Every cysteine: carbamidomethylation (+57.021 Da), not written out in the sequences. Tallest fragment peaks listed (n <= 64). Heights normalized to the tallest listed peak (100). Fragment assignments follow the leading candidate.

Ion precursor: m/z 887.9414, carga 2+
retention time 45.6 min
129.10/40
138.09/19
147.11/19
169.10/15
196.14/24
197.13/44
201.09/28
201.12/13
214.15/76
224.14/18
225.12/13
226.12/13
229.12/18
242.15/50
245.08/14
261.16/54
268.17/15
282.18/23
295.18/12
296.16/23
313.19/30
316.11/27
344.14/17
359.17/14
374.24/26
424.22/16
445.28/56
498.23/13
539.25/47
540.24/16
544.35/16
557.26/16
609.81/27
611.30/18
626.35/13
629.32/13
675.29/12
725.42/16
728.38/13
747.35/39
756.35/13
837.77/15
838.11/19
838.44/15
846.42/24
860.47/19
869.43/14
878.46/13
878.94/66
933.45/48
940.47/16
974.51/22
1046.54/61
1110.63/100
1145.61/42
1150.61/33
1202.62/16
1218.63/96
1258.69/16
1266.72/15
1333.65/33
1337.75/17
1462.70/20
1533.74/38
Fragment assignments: 147.11 (y1 +K); 261.16 (y2 +N); 374.24 (y3 +L); 445.28 (y4 +A); 544.35 (y5 +V); 860.47 (y7 +NW[+15.9949]); 974.51 (y8 +N); 1218.63 (y10 +PF); 609.81 (y10++); 1333.65 (y11 +D); 1462.70 (y12 +E); 1533.74 (y13 +A); 242.15 (b2 +QL); 313.19 (b3 +A); 557.26 (b5 +ED); 129.10 (y1-H2O); 224.14 (b2-H2O); 225.12 (b2-NH3); 295.18 (b3-H2O); 296.16 (b3-NH3); 424.22 (b4-H2O); 539.25 (b5-H2O); 214.15 (a2); 878.94 (parent-H2O++); 201.09 (internal AE); 245.08 (internal ED); 316.11 (internal AED); 359.17 (internal PFN); 675.29 (internal PFNNW[+15.9949])
Candidates: {"QLAEDPFNNW[+15.9949]VALNK": 0.75}
Precursor neutral mass: 1773.868 Da

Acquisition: Conditions of this sample: method: data-dependent acquisition. Protease for the digest: trypsin. Fragmentation | HCD.